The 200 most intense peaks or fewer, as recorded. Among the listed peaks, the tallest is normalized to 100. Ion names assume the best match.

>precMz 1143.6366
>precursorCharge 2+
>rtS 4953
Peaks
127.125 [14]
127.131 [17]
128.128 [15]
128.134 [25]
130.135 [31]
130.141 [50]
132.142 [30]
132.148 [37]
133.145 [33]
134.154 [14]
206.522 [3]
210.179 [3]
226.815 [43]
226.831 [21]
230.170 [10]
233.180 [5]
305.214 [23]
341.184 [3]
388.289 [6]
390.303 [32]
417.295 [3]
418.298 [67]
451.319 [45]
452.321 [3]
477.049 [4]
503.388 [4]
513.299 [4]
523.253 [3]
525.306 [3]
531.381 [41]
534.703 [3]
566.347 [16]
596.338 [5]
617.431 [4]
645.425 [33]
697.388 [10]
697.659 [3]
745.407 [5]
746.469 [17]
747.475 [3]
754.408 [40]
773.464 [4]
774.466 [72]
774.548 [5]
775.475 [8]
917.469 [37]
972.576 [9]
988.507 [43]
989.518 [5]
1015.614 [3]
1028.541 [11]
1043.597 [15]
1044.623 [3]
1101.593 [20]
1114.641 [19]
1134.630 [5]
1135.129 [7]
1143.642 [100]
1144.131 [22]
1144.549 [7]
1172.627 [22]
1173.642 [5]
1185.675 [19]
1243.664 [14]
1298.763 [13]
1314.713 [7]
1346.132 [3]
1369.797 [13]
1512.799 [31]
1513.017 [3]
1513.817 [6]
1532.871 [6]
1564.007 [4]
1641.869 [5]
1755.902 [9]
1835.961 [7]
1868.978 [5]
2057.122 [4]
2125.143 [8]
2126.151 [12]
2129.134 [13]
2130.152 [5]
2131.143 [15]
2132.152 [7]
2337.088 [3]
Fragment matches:
* 451.319 = y1 +K(+304.21)
* 566.347 = y2 +D
* 697.388 = y3 +M
* 754.408 = y4 +G
* 917.469 = y5 +Y
* 988.507 = y6 +A
* 1101.593 = y7 +L
* 1172.627 = y8 +A
* 1243.664 = y9 +A
* 1314.713 = y10 +A
* 1512.799 = y12 +PT
* 1755.902 = y14 +NE
* 1868.978 = y15 +I
* 418.298 = b1 +(+304.21)-I
* 531.381 = b2 +I
* 645.425 = b3 +N
* 774.466 = b4 +E
* 972.576 = b6 +PT
* 1043.597 = b7 +A
* 1114.641 = b8 +A
* 1185.675 = b9 +A
* 1298.763 = b10 +L
* 1369.797 = b11 +A
* 1532.871 = b12 +Y
* 1835.961 = b15 +GMD
* 390.303 = a1
* 503.388 = a2
* 617.431 = a3
* 746.469 = a4
* 1015.614 = a7
* 1134.630 = parent-H2O^2+
* 1143.642 = parent^2+
* 341.184 = internal PTAA
* 525.306 = internal PTAAAL
* 305.214 = cleaved tag
* 127.125 = reporter ion
* 127.131 = reporter ion
* 128.128 = reporter ion
* 128.134 = reporter ion
* 130.135 = reporter ion
* 130.141 = reporter ion
* 132.142 = reporter ion
* 132.148 = reporter ion
* 133.145 = reporter ion
* 134.154 = reporter ion
* 452.321 = y1 isotope
* 747.475 = a4 isotope
* 775.475 = b4 isotope
* 989.518 = y6 isotope
* 1135.129 = parent-H2O^2+ isotope
Top candidate: (+304.21)-IINEPTAAALAYGMDK(+304.21)
Confidence: 0.99
Modified residues: a TMTpro tag on the N-terminus and a TMTpro tag on K16
Error: -0.0 ppm
Matched intensity: 81%
Cleavages seen: 14 of 15
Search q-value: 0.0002
Protein match: Chaperone protein DnaK (dnaK, Q6MNF8)
Protein positions: 165-180
Order not shown by the fragments: P5-T6

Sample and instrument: Sampled organism(s): Bdellovibrio bacteriovorus HD100. Experimental condition: strain: HD100 and K-12 MG1655; material: cell pellet; genotype: wild type; medium: Ca/HEPES buffer. Protein cleavage by trypsin. Measurements were performed with Orbitrap Fusion Lumos as the instrument.